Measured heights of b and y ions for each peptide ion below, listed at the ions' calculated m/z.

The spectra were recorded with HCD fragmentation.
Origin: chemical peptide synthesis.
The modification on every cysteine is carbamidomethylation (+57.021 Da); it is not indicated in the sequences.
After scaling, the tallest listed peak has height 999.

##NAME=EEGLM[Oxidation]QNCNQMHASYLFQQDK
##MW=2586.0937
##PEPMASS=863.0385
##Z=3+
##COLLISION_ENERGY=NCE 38
       m/z     I(rel)        Ion
   147.113        583         y1
   259.092        294         b2
   262.140        804         y2
   316.114        907         b3
   390.198        613         y3
   429.198        148         b4
   518.257        477         y4
   618.804        102     y10 2+
   665.325        999         y5
   778.409        410         y6
   805.375         58     y13 2+
   941.473        152         y7
  1006.441         95     y16 2+
  1028.505        528         y8
  1099.542        426         y9
  1236.601        395        y10
  1367.641         89        y11

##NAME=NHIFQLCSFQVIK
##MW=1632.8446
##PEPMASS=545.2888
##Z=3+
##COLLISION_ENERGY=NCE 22
       m/z     I(rel)        Ion
   147.113        434         y1
   260.197        312         y2
   320.664        411      b5 2+
   365.193         94         b3
   377.206        292      b6 2+
   441.231        312      y7 2+
   457.221         72      b7 2+
   497.773        104      y8 2+
   500.737         69      b8 2+
   512.262        284         b4
   634.392        208         y5
   638.301         94     b10 2+
   640.320        864         b5
   687.835        107     b11 2+
   721.424        999         y6
   753.404        581         b6
   881.455        849         y7
   994.539        108         y8

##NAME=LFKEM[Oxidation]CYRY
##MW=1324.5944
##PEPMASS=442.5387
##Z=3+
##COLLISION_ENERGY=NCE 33
       m/z     I(rel)        Ion
   182.081        177         y1
   261.160         49         b2
   331.142         20      y4 2+
   338.182        201         y2
   533.228        999      y7 2+
   606.762        845      y8 2+
   661.276        480         y4
   808.312        347         y5
   937.354        980         y6
  1065.449         25         y7